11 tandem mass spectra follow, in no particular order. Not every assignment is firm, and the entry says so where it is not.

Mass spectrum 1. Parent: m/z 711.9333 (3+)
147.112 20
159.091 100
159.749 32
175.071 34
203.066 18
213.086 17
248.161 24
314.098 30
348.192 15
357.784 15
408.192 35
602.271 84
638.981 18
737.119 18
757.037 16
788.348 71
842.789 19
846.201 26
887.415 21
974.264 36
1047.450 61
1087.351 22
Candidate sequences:
* DSEC(cam)C(cam)GDQLC(cam)VWGHC(cam)TK + a sodium ion in place of a proton (+21.982 Da) (site open) (90%)
Assigned peaks:
  159.091 imm(W)
  602.271 y5+
  788.348 y6+
  1047.450 y8+
  974.264 b8+
  408.192 y3+
  175.071 a2+
  846.201 b7+
  248.161 y2+
  1087.351 b9+
  887.415 y7+
  147.112 y1+
  203.066 b2+

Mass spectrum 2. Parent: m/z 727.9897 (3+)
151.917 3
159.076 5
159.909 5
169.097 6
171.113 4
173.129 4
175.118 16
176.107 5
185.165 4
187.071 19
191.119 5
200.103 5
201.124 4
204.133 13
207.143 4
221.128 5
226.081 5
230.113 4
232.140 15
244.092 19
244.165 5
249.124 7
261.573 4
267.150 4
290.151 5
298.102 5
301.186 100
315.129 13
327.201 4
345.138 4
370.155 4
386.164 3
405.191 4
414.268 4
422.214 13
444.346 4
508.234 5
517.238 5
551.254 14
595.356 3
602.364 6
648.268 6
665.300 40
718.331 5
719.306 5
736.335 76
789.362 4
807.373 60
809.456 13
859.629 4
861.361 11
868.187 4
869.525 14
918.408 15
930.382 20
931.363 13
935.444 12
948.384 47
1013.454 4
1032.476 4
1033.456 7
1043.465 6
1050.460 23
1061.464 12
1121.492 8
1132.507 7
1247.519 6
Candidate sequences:
* FFGHGAEDSLADQAANEW(kyn)GR (90%)
Assigned peaks:
  736.335 y6+
  807.373 y7+
  948.384 b9+
  665.300 y5+
  1050.460 y9+
  930.382 b9-H2O+
  244.092 DQ internal
  187.071 AD internal
  175.118 y1+
  918.408 y8-NH3+
  232.140 y2+
  551.254 y4+
  422.214 y3+
  315.129 ADQ internal
  1061.464 b10+
  861.361 b8+
  1121.492 y10+
  1132.507 b11+
  648.268 y5-NH3+
  1043.465 b10-H2O+
  1247.519 b12+
  200.103 QA internal
  718.331 y6-H2O+
  719.306 y6-NH3+
  159.076 AD-CO internal
  405.191 y3-NH3+
  789.362 y7-H2O+
  201.124 SL internal
  267.150 a2+
  173.129 SL-CO internal
  386.164 ADQA internal

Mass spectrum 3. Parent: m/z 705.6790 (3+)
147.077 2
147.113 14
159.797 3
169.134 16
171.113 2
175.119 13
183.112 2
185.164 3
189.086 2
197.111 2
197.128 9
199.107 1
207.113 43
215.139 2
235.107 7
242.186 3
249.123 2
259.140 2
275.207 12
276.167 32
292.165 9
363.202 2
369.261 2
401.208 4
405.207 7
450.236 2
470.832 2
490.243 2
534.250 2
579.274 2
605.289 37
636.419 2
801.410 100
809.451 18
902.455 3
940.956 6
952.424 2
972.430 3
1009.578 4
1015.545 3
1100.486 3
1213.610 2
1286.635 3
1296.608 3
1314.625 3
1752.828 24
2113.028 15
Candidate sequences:
* AYKSELEEQLTPVAEETR with a sodium ion in place of a proton (+21.982 Da); the site is not settled (90%)
Assigned peaks:
  801.410 y7+
  207.113 a2+
  605.289 y5+
  276.167 y2+
  1752.828 y15+
  169.134 PV-CO internal
  175.119 y1+
  197.128 PV internal
  292.165 YK internal
  235.107 b2+
  405.207 y3+
  940.956 y16++
  401.208 y7++
  902.455 y8+
  1314.625 b11+
  1100.486 b9+
  1296.608 b11-H2O+
  972.430 b8+
  1015.545 y9+
  534.250 y4+
  579.274 b5+
  450.236 b4+
  363.202 b3+
  259.140 y2-NH3+
  215.139 LT internal
  171.113 VA internal
  199.107 TP internal

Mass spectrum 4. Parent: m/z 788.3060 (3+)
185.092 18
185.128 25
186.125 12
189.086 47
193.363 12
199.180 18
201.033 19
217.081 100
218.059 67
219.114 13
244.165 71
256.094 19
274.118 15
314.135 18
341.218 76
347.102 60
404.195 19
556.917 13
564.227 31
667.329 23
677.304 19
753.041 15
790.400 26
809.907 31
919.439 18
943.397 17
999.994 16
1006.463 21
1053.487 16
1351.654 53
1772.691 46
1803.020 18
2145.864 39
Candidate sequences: none found

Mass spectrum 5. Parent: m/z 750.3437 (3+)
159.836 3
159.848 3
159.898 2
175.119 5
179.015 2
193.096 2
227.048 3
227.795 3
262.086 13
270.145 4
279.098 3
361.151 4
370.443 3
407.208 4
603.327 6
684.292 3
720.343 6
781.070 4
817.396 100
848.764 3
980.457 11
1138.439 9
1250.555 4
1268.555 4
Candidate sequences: no confident match

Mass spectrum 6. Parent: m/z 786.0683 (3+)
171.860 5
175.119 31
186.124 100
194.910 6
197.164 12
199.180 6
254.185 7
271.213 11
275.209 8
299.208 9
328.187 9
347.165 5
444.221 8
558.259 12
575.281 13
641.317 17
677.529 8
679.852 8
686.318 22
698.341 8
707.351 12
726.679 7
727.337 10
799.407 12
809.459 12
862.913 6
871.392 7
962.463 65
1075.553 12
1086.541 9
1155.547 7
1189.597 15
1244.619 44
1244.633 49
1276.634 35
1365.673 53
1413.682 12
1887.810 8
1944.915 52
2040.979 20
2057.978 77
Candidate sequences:
* (cam)-KLISVDTEHSNIYLQNGPDR (60%)
* K(cam)LISVDTEHSNIYLQNGPDR (30%)
Positional isomers that this scan does not fully resolve.
Assigned peaks for the leading candidate:
  186.124 b1+
  2057.978 y18+
  962.463 y8+
  1944.915 y17+
  1276.634 y11+
  175.119 y1+
  686.318 y6+
  2040.979 y18-NH3+
  641.317 b11++
  1189.597 y10+
  707.351 y12++
  1075.553 y9+
  558.259 y5+
  799.407 y7+
  1413.682 y12+
  271.213 a2+
  299.208 b2+
  698.341 y12-H2O++
  444.221 y4+
  871.392 y15-NH3++

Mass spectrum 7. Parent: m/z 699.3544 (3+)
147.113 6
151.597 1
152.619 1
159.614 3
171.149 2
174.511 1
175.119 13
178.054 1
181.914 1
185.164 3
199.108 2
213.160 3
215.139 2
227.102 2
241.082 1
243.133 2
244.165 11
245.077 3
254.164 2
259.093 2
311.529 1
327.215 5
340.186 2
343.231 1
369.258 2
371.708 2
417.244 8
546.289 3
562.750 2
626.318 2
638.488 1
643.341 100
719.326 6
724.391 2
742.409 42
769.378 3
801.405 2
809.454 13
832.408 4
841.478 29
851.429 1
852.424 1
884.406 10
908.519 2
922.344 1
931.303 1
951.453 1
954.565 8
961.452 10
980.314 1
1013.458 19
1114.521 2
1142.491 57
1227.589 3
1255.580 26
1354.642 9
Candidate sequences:
* LGRPSEEDEELVVPELER (99%)
Assigned peaks:
  643.341 y5+
  1142.491 b10+
  742.409 y6+
  841.478 y7+
  1255.580 b11+
  1013.458 b9+
  175.119 y1+
  884.406 b8+
  1354.642 b12+
  417.244 y3+
  954.565 y8+
  327.215 b3+
  546.289 y4+
  1227.589 a11+
  245.077 ED internal
  769.378 b7+
  185.164 LV-CO internal
  213.160 LV internal
  243.133 EL internal
  259.093 EE internal
  227.102 PE internal
  724.391 y6-H2O+
  199.108 PE-CO internal
  626.318 y5-NH3+
  340.186 PEL internal
  562.750 b10-H2O++
  215.139 EL-CO internal
  371.708 y6++
  241.082 EE-H2O internal

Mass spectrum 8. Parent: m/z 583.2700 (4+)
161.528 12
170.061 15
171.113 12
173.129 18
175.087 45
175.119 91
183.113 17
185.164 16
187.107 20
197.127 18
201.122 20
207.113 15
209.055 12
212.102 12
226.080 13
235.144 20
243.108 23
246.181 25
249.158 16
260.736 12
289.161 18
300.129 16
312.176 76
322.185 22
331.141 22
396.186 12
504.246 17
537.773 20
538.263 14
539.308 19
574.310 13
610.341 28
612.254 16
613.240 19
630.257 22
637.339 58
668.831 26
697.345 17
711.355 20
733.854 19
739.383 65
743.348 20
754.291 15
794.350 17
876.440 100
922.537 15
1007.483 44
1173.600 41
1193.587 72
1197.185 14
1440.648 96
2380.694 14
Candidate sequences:
* W(ox)QQGNIFSC(cam)SVMHEALHNR (70%)
Assigned peaks:
  876.440 y7+
  1440.648 y12+
  175.119 y1+
  1193.587 y10+
  739.383 y6+
  175.087 a1+
  1007.483 y8+
  610.341 y5+
  322.185 ALH internal
  630.257 b5+
  331.141 b2+
  743.348 b6+
  187.107 SV internal
  613.240 b5-NH3+
  539.308 y4+
  289.161 y2+
  794.350 y13++
  504.246 y8++
  300.129 QGN internal
  612.254 b5-H2O+

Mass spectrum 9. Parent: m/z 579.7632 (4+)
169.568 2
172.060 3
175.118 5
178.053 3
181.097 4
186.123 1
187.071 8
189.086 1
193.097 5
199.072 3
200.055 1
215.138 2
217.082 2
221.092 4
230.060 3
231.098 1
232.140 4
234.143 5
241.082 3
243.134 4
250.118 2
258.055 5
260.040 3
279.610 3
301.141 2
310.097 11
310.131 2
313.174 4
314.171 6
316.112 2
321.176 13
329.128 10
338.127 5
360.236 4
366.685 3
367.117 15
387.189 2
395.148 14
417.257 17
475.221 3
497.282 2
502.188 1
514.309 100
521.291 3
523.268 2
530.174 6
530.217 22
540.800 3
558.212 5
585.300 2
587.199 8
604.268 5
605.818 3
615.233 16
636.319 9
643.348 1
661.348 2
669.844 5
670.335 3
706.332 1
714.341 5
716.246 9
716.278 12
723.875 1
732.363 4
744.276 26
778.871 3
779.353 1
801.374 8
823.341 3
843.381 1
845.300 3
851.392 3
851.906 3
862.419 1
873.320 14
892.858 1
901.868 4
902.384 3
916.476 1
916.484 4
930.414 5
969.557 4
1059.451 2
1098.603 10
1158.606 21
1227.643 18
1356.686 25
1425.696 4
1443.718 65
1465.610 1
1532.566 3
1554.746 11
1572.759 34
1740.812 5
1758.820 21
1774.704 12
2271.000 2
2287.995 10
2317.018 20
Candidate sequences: no peptide assigned

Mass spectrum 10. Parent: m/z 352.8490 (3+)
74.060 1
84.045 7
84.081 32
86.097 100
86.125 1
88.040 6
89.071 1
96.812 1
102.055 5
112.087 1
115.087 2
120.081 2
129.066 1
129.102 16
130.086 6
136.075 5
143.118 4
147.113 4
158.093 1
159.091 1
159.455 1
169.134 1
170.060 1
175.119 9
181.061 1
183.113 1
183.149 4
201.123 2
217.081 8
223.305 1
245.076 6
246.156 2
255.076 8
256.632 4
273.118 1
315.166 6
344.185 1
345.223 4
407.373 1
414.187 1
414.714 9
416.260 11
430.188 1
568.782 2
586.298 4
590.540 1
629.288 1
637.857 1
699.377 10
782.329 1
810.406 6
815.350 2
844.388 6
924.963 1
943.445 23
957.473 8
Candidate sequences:
* LDELRDE(-h2o)GK (45%)
* LDELRD(-h2o)EGK (40%)
Positional isomers that this scan does not fully resolve.
Assigned peaks for the leading candidate:
  86.097 imm(L/I)
  84.081 imm(K-NH3)
  943.445 y8+
  129.102 y1-H2O+
  699.377 y6+
  414.714 y7++
  217.081 DE-CO internal
  84.045 imm(E-H2O)
  245.076 DE internal
  810.406 y7-H2O+
  130.086 y1-NH3+
  88.040 imm(D)
  315.166 y3+
  102.055 imm(E)
  147.113 y1+
  586.298 y5+
  201.123 a2+
  112.087 imm(R-NH3)
  74.060 y1++
  430.188 y4+

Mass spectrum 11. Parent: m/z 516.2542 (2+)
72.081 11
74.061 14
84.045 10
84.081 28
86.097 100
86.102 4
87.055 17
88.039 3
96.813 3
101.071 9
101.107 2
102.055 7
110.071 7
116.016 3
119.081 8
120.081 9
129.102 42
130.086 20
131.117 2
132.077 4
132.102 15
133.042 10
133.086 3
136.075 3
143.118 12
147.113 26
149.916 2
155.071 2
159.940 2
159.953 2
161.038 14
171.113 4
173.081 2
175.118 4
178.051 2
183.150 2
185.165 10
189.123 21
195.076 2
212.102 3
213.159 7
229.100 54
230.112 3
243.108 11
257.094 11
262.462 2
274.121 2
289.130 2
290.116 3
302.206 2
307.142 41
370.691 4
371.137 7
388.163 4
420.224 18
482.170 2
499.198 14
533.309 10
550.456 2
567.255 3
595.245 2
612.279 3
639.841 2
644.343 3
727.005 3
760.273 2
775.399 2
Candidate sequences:
* C(cam)INQ(-nh3)LLC(cam)K (65%)
* C(cam)IN(-nh3)QLLC(cam)K (10%)
Positional isomers that this scan does not fully resolve.
Assigned peaks for the leading candidate:
  86.097 imm(L/I)
  129.102 y1-H2O+
  307.142 y2+
  84.081 imm(K-NH3)
  147.113 y1+
  130.086 y1-NH3+
  420.224 y3+
  87.055 imm(N)
  499.198 b4+
  533.309 y4+
  133.042 a1+
  371.137 b3-NH3+
  388.163 b3+
  644.343 y5+
  290.116 y2-NH3+
  612.279 b5+
  274.121 b2+
  482.170 b4-NH3+
  289.130 y2-H2O+
  101.107 imm(K)
  595.245 b5-NH3+

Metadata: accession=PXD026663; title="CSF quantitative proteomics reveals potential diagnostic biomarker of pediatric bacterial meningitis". Sample origin: Homo sapiens. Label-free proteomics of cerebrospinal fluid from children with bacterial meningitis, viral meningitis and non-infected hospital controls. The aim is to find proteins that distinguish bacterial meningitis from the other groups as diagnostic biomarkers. Digest: trypsin. Which instrument? Q Exactive. Multiply charged fragments may be listed at their singly charged m/z, since the data were charge-deconvoluted.